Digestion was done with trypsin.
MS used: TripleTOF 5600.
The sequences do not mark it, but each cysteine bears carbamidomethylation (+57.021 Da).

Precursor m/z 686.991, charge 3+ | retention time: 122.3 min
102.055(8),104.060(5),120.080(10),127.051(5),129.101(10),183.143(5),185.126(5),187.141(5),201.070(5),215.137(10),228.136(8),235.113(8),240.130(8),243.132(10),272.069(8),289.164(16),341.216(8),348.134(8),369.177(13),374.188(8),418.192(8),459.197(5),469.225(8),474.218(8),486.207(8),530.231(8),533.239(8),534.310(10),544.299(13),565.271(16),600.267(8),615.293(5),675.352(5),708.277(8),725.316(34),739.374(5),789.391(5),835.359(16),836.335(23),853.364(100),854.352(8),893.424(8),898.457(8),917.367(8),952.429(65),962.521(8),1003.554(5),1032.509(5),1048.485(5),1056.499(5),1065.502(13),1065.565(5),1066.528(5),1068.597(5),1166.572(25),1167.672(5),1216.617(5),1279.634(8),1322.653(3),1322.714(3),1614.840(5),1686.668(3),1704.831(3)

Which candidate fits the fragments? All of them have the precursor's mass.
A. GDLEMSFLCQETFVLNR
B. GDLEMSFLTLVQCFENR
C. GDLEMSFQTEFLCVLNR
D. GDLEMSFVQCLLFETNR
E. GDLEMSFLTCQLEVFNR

Answer B: GDLEMSFLTLVQCFENR.

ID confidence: 99%
What each peak is: 289.164 [y2] | 565.271 [y4] | 725.316 [y5] | 853.364 [y6] | 952.429 [y7] | 1065.502 [y8] | 1166.572 [y9] | 1279.634 [y10] | 893.424 [b8] | 708.277 [y5-NH3] | 835.359 [y6-H2O] | 836.335 [y6-NH3] | 1048.485 [y8-NH3] | 215.137 [int LT] | 228.136 [int VQ] | 341.216 [int LVQ] | 102.055 [immonium E] | 120.080 [immonium F]